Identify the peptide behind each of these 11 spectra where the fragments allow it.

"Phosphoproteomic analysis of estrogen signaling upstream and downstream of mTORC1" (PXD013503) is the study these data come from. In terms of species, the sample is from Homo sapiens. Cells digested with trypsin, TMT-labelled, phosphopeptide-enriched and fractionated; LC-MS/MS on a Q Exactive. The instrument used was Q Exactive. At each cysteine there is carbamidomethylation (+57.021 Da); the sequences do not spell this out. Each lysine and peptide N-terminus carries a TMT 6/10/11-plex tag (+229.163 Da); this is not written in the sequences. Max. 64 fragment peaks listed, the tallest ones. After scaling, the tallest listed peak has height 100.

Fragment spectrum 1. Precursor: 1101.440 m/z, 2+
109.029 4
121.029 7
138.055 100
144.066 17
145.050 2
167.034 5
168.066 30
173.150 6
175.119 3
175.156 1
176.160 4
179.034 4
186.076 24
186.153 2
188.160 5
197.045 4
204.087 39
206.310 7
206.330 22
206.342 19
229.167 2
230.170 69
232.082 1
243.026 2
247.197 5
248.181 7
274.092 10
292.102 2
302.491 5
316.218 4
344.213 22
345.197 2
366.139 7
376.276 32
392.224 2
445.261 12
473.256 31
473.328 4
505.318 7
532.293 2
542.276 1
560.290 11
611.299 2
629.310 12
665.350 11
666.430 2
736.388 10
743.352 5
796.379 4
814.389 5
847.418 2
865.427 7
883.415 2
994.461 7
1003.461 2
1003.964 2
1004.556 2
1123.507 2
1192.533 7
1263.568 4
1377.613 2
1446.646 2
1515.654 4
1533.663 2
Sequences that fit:
1. NESS[Phospho]NAS[Phospho]EEEACEK, fairly confident, 95%
2. NES[Phospho]SNAS[Phospho]EEEACEK, doubtful, 5%
The doubt is over which residue is modified.
Modified residues: phosphorylation on S4 and phosphorylation on S7
Cleavages seen: 10 of 13
Species: Homo sapiens
Precursor neutral mass: 2200.865 Da
Order not shown by the fragments: S4-S7
Ion assignments for the leading candidate:
230.170,whole tag
316.218,a1
344.213,b1
376.276,y1
445.261,a2
473.256,b2
505.318,y2
532.293,a3
542.276,b3-H2O
560.290,b3
629.310,b4-H3PO4
665.350,y3
736.388,y4
743.352,b5-H3PO4
814.389,b6-H3PO4
847.418,y5-H2O
865.427,y5
994.461,y6
1123.507,y7
1192.533,y8-H3PO4
1263.568,y9-H3PO4
1377.613,y10-H3PO4

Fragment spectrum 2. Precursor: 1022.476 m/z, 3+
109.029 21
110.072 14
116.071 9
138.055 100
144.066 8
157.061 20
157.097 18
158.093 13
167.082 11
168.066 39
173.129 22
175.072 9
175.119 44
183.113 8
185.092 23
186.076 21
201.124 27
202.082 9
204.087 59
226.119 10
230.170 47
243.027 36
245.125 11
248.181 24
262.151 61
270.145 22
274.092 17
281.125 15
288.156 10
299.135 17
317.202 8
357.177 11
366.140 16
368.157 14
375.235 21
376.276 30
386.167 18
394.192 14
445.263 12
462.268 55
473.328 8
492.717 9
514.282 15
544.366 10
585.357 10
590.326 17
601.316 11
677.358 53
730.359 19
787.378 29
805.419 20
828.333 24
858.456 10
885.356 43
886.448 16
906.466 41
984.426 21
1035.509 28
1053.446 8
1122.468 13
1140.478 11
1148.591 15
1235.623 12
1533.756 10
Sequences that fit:
1. SQS[Phospho]SEGVSSLSSSPSNSLETQSQSLSR, leaning, 80%
2. SQSS[Phospho]EGVSSLSSSPSNSLETQSQSLSR, doubtful, 20%
The doubt is over which residue is modified.
Species: Homo sapiens
Precursor neutral mass: 3064.406 Da
Ion assignments for the leading candidate:
157.061,int SS-H2O
157.097,int GV
158.093,y1-NH3
167.082,int SP-H2O
173.129,int SL-CO
175.072,int SS
175.119,y1
183.113,int SL-H2O
185.092,int SP
201.124,int SL
202.082,int SN
230.170,whole tag
245.125,y2-NH3
262.151,y2
270.145,int SSL-H2O
281.125,int PSN-H2O
288.156,int SSL
299.135,int PSN
317.202,b1
375.235,y3
386.167,int SPSN
445.263,b2
462.268,y4
514.282,b3-H3PO4
590.326,y5
601.316,b4-H3PO4
677.358,y6
730.359,b5-H3PO4
787.378,b6-H3PO4
805.419,y7
828.333,b5
885.356,b6
886.448,b7-H3PO4
906.466,y8
984.426,b7
1035.509,y9
1053.446,b8-H2O
1140.478,b9-H2O
1148.591,y10
1235.623,y11
1533.756,y14

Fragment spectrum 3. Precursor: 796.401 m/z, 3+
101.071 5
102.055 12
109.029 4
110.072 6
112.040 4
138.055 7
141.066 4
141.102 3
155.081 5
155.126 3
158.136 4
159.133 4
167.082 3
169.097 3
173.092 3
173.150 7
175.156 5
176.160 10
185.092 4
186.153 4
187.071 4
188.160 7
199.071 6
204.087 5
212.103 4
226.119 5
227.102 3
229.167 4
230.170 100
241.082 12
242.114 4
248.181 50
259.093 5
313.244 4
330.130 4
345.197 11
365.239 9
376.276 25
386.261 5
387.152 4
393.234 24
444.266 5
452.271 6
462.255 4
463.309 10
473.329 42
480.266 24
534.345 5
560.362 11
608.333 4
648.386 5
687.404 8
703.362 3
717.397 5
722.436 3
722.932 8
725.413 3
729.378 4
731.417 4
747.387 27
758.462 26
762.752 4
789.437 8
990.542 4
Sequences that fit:
1. YSPTS[Phospho]PKYS[Phospho]PTSPK, fairly confident, 85%
2. YSPT[Phospho]SPKYS[Phospho]PTSPK, doubtful, 10%
The doubt is over which residue is modified.
Modified residues: phosphorylation on S5 and phosphorylation on S9
Cleavages seen: 6 of 13
Species: Homo sapiens
Precursor neutral mass: 2386.181 Da
Order not shown by the fragments: P3-S9, P10-T11
Ion assignments for the leading candidate:
230.170,whole tag
365.239,a1
376.276,y1
393.234,b1
452.271,a2
462.255,b2-H2O
473.329,y2
480.266,b2
560.362,y3
722.932,y9-H3PO4^2+
747.387,b5-H3PO4
758.462,y5
990.542,y7-H3PO4

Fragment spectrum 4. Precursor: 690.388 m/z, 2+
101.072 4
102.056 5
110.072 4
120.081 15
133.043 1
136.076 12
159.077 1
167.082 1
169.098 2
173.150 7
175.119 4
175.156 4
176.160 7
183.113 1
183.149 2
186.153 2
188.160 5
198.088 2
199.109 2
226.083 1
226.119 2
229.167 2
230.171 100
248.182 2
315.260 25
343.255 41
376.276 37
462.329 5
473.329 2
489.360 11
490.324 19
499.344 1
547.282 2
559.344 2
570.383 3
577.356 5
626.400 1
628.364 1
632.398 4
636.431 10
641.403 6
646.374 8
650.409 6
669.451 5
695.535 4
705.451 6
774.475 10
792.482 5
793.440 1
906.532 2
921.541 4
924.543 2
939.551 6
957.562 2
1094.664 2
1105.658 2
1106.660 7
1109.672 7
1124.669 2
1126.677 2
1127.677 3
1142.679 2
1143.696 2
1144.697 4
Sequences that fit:
1. LFSS[Phospho]FLK, confident, 98%
Modified residues: phosphorylation on S4
Cleavages seen: 6 of 6
Species: Homo sapiens
Precursor neutral mass: 1378.761 Da
Order not shown by the fragments: none
Ion assignments:
120.081,immonium F
230.171,whole tag
315.260,a1
343.255,b1
376.276,y1
462.329,a2
489.360,y2
490.324,b2
559.344,b3-H2O
577.356,b3
636.431,y3
641.403,parent-H3PO4^2+
646.374,b4-H3PO4
705.451,y4-H3PO4
792.482,y5-H3PO4
793.440,b5-H3PO4
906.532,b6-H3PO4
939.551,y6-H3PO4

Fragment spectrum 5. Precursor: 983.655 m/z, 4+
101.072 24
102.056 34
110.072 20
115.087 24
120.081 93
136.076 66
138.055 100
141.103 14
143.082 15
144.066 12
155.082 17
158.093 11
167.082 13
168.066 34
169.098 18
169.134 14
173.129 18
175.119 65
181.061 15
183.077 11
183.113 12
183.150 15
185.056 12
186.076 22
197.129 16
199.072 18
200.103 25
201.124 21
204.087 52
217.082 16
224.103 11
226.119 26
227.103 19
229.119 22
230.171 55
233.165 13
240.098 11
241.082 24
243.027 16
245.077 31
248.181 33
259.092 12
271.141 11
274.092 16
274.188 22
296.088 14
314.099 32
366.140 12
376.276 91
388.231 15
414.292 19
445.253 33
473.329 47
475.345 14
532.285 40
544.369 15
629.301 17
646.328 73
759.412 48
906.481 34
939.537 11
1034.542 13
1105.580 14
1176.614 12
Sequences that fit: unidentified
Precursor neutral mass: 3930.591 Da

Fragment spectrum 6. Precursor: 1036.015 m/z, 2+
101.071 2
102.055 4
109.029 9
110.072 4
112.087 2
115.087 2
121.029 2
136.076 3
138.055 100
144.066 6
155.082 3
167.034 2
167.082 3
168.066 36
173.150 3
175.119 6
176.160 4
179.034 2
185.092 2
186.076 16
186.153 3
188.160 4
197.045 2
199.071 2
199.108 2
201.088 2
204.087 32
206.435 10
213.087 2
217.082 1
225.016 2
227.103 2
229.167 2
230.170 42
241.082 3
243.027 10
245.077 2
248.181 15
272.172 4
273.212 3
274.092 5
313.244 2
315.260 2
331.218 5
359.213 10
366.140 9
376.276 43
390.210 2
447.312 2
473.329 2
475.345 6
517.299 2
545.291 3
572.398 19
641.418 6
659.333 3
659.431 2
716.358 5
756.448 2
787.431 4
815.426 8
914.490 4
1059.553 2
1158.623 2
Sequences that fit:
1. EWNGVVSESDS[Phospho]PVK, tentative, 50%
2. EWNGVVSES[Phospho]DSPVK, doubtful, 35%
3. EWNGVVS[Phospho]ESDSPVK, doubtful, 15%
The doubt is over which residue is modified.
Species: Homo sapiens
Precursor neutral mass: 2070.015 Da
Ion assignments for the leading candidate:
102.055,immonium E
230.170,whole tag
331.218,a1
359.213,b1
376.276,y1
475.345,y2
517.299,a2
545.291,b2
572.398,y3
641.418,y4-H3PO4
659.333,b3
716.358,b4
756.448,y5-H3PO4
787.431,a5
815.426,b5
914.490,b6
1059.553,y8-H3PO4
1158.623,y9-H3PO4

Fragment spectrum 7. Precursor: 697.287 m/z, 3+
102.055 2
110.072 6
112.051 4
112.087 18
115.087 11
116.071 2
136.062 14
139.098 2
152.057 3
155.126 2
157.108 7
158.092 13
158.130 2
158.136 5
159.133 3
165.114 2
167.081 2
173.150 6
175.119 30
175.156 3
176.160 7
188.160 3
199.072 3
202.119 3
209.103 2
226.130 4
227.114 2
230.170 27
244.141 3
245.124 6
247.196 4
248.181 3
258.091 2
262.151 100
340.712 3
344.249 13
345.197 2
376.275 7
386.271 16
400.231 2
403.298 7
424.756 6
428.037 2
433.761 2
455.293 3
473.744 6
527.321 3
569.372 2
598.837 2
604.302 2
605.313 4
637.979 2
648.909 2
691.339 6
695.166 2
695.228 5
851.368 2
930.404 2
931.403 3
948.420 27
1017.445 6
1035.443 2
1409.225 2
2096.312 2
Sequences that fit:
1. RS[Phospho]RS[Phospho]VS[Phospho]PCSNVESR, confident, 99%
Modified residues: phosphorylation on S2, phosphorylation on S4 and phosphorylation on S6
Cleavages seen: 7 of 13
Species: Homo sapiens
Precursor neutral mass: 2088.839 Da
Order not shown by the fragments: S2-S6, N10-E12
Ion assignments:
102.055,immonium E
112.087,immonium R-NH3
157.108,y1-H2O
158.092,y1-NH3
175.119,y1
230.170,whole tag
244.141,y2-H2O
245.124,y2-NH3
258.091,int PC
262.151,y2
386.271,b1
455.293,b2-H3PO4
604.302,y5
691.339,y6
851.368,y7
930.404,y8-H2O
948.420,y8
1017.445,y9-H3PO4

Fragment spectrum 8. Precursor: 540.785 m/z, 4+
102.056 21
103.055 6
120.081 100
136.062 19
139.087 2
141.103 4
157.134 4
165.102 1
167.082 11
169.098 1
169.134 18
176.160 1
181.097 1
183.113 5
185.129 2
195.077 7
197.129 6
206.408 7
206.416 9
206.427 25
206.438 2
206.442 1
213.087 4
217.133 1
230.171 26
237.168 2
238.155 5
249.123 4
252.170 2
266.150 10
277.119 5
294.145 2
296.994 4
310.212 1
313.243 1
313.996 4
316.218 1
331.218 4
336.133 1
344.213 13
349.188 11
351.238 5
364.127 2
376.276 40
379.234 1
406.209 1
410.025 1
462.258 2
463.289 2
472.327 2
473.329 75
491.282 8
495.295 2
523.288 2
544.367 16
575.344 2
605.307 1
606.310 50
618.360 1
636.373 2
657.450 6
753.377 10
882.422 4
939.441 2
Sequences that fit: not identified
Precursor neutral mass: 2159.111 Da

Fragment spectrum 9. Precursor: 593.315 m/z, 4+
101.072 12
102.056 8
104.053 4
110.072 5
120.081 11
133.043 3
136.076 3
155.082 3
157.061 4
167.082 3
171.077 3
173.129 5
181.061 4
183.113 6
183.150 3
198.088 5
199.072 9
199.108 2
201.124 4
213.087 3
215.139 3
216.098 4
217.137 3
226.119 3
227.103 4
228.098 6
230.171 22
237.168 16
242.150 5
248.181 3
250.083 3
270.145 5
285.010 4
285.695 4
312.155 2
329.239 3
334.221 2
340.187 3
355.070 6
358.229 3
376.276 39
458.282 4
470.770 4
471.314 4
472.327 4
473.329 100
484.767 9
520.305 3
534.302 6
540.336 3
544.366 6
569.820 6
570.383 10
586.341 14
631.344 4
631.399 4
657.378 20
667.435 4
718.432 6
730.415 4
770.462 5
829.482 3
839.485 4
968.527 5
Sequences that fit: no peptide assigned
Precursor neutral mass: 2369.231 Da

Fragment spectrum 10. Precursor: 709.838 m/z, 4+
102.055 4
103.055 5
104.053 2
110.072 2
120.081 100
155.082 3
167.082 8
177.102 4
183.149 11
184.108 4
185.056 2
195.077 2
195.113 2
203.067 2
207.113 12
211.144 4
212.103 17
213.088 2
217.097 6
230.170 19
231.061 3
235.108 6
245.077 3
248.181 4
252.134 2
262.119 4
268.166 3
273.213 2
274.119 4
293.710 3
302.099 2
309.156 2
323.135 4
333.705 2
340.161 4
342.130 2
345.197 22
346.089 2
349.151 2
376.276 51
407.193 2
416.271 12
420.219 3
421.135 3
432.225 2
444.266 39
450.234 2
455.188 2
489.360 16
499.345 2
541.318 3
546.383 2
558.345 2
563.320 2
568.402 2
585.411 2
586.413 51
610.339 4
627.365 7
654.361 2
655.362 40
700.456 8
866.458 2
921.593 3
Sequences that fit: none found
Precursor neutral mass: 2835.323 Da

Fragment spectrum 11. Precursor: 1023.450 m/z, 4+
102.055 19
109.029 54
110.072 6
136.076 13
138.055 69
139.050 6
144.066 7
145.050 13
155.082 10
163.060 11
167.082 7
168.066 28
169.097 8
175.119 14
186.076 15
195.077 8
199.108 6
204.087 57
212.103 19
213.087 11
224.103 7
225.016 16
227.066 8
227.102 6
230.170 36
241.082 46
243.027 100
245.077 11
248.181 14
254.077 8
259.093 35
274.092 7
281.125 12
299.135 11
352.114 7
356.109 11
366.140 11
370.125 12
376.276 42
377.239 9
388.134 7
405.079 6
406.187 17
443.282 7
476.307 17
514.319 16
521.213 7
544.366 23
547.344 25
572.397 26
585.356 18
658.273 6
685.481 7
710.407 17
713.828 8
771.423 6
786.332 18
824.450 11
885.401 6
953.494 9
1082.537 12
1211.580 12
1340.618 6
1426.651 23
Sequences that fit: not identified
Precursor neutral mass: 4089.771 Da